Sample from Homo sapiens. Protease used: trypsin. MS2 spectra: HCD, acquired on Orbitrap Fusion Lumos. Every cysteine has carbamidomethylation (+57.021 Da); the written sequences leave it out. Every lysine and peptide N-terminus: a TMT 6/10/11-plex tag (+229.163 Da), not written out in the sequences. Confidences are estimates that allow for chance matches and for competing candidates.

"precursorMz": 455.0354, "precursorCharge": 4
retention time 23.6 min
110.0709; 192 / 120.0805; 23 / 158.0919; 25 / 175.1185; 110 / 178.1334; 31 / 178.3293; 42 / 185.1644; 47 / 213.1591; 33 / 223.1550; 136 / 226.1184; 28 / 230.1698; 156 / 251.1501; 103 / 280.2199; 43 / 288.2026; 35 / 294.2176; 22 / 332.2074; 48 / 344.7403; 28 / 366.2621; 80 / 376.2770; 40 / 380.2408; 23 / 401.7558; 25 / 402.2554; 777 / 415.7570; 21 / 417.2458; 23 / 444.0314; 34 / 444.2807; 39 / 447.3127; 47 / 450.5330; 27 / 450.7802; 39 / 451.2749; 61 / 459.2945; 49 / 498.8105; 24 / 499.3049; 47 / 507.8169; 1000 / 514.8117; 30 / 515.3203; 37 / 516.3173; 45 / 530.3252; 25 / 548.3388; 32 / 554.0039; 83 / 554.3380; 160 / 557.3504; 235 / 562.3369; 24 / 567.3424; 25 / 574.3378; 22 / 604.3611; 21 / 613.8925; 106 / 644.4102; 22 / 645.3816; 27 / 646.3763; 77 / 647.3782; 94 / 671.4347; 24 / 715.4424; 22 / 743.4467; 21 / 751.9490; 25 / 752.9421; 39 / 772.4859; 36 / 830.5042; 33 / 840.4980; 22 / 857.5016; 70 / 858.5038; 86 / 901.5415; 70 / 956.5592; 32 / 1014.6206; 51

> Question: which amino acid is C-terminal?
R = arginine.

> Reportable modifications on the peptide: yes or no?
No modifications to list.

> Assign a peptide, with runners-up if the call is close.
1. KTDPQTGKVR (confident, 99%)

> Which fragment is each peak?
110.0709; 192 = ? / 120.0805; 23 = ? / 158.0919; 25 = y1-NH3 / 175.1185; 110 = y1 / 178.1334; 31 = ? / 178.3293; 42 = ? / 185.1644; 47 = ? / 213.1591; 33 = ? / 223.1550; 136 = ? / 226.1184; 28 = int. PQ / 230.1698; 156 = intact tag / 251.1501; 103 = ? / 280.2199; 43 = ? / 288.2026; 35 = ? / 294.2176; 22 = b1++ / 332.2074; 48 = ? / 344.7403; 28 = b2++ / 366.2621; 80 = ? / 376.2770; 40 = ? / 380.2408; 23 = ? / 401.7558; 25 = ? / 402.2554; 777 = b3++ / 415.7570; 21 = ? / 417.2458; 23 = ? / 444.0314; 34 = ? / 444.2807; 39 = ? / 447.3127; 47 = ? / 450.5330; 27 = parent-H2O++++ / 450.7802; 39 = b4++ / 451.2749; 61 = ? / 459.2945; 49 = y6++ / 498.8105; 24 = y7-H2O++ / 499.3049; 47 = y7-NH3++ / 507.8169; 1000 = y7++ / 514.8117; 30 = b5++ / 515.3203; 37 = b8+++ / 516.3173; 45 = ? / 530.3252; 25 = ? / 548.3388; 32 = b9+++ / 554.0039; 83 = ? / 554.3380; 160 = ? / 557.3504; 235 = ? / 562.3369; 24 = ? / 567.3424; 25 = ? / 574.3378; 22 = ? / 604.3611; 21 = ? / 613.8925; 106 = ? / 644.4102; 22 = ? / 645.3816; 27 = ? / 646.3763; 77 = ? / 647.3782; 94 = ? / 671.4347; 24 = y4-NH3 / 715.4424; 22 = ? / 743.4467; 21 = ? / 751.9490; 25 = ? / 752.9421; 39 = ? / 772.4859; 36 = b8++ / 830.5042; 33 = ? / 840.4980; 22 = ? / 857.5016; 70 = ? / 858.5038; 86 = ? / 901.5415; 70 = ? / 956.5592; 32 = ? / 1014.6206; 51 = y7

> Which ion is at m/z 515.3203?
The ion b8+++ gives the peak at m/z 515.3203; it corresponds to the first 8 residues (KTDPQTGK), charge 3+.